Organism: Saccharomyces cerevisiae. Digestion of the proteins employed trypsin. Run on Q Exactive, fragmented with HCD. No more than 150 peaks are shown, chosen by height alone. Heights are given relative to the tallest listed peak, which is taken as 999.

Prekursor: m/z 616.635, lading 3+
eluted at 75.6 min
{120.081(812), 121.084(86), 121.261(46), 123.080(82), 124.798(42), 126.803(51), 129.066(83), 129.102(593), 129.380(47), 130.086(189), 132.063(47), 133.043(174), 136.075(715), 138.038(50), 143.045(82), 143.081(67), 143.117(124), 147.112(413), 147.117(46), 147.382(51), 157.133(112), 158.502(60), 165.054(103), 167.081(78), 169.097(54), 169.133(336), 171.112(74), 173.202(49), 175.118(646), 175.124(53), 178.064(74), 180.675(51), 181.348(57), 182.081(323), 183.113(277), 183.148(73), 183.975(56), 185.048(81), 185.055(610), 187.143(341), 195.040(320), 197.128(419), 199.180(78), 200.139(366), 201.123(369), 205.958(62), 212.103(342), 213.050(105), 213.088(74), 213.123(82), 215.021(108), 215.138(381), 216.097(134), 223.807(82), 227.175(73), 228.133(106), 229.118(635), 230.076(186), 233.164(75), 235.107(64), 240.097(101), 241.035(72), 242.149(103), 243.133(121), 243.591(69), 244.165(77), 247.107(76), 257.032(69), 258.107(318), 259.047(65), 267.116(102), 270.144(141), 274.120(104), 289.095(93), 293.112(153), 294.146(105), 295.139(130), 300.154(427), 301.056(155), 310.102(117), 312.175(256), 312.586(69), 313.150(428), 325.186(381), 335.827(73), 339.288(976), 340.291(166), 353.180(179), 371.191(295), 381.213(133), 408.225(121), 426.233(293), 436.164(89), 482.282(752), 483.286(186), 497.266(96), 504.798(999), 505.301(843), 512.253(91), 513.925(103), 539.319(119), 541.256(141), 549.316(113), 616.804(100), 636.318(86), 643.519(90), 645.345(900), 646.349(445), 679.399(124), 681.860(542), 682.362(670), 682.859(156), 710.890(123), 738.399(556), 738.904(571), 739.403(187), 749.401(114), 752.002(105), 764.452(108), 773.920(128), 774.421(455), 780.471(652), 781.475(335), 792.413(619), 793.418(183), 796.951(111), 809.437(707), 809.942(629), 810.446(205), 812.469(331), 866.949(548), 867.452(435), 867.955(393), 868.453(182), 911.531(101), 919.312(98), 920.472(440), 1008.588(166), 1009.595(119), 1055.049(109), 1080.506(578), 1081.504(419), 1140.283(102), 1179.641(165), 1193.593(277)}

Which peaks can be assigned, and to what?
mz,ion
175.118,y(1)
312.175,y(2)
482.282,y(4)
645.345,y(5)
792.413,y(6)
920.472,y(7)
1080.506,y(8)
1193.593,y(9)
230.076,b(2)
213.050,b(2)-NH3
310.102,b(3)-NH3
295.139,int PNT-H2O
313.150,int PNT
426.233,int PNTL
436.164,int C(cam)QF
539.319,int PNTLI
120.081,immonium F
133.043,immonium C(cam)
136.075,immonium Y
121.084,immonium F isotope
483.286,y(4) isotope
646.349,y(5) isotope
793.418,y(6) isotope
1081.504,y(8) isotope

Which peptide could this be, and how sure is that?
1. DNPNTLIC(cam)QFYGLHR (confident)

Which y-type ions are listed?
y1, y2, y4, y5, y6, y7, y8 and y9.

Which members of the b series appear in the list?
b2.